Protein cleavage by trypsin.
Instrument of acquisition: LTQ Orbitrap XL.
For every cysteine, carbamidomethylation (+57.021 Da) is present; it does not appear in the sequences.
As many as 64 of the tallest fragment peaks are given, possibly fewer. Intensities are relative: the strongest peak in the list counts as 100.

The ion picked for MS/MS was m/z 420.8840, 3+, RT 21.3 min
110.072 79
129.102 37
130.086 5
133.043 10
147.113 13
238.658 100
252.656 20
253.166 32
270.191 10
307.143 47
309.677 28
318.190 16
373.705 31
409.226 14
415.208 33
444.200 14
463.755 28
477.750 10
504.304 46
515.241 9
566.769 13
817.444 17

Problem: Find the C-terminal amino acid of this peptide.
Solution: Residue: lysine (K).

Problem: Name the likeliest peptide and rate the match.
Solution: LRPHNQAHCK (confidence 0.99)

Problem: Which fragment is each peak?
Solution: y1 = 147.113, y2 = 307.143, y3 = 444.200, y4 = 515.241, b2 = 270.191, b4 = 504.304, b4²⁺ = 252.656, b5²⁺ = 309.677, b6²⁺ = 373.705, b7 = 817.444, b7²⁺ = 409.226, b8²⁺ = 477.750, y1-H2O = 129.102, y1-NH3 = 130.086, b2-NH3 = 253.166, prec-NH3³⁺ = 415.208, imm(H) = 110.072, imm(C(cam)) = 133.043

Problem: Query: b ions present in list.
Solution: b2, b4, b5, b6, b7 and b8.

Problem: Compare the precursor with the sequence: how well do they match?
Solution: Theory gives m/z 420.8841; the error is then -0.3 ppm.

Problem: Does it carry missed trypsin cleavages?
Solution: No missed cleavages.